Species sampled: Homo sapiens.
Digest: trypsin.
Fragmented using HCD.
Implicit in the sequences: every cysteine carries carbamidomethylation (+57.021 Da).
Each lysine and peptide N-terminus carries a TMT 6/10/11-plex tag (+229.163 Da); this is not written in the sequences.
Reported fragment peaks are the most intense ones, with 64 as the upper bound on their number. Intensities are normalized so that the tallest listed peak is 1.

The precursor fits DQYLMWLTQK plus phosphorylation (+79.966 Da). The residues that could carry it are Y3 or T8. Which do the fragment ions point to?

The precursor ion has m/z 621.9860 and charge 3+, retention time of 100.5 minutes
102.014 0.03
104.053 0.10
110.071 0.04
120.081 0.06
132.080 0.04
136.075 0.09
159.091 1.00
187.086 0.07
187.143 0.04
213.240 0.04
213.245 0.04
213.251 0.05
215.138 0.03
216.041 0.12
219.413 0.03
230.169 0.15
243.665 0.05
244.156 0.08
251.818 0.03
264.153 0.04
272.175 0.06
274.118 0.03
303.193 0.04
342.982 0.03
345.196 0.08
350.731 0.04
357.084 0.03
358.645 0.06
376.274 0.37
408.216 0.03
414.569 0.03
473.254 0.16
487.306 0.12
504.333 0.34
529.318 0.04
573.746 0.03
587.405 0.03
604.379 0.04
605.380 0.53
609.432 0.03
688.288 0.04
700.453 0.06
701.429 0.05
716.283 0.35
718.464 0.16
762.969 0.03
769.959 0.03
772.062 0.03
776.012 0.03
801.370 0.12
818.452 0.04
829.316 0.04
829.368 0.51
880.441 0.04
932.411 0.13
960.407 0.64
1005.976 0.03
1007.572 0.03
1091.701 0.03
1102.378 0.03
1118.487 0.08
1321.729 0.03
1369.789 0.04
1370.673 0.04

The site is Y3: DQY[Phospho]LMWLTQK. Supporting ion data: y3 at 605.380, b4 at 829.368 and b5 at 960.407. Fit: Y3, not T8.

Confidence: 99%
Assignments:
immonium M: 104.05
immonium Y: 136.08
immonium W: 159.09
int. LT-CO: 187.14
int. LT: 215.14
immonium Y(ph): 216.04
intact tag: 230.17
y2-NH3 2+: 244.16
y3 2+: 303.19
b1: 345.20
y4-H2O 2+: 350.73
y1: 376.27
b2: 473.25
y2-NH3: 487.31
y2: 504.33
y3: 605.38
a3: 688.29
y4-H2O: 700.45
b3: 716.28
y4: 718.46
a4: 801.37
b4: 829.37
a5: 932.41
b5: 960.41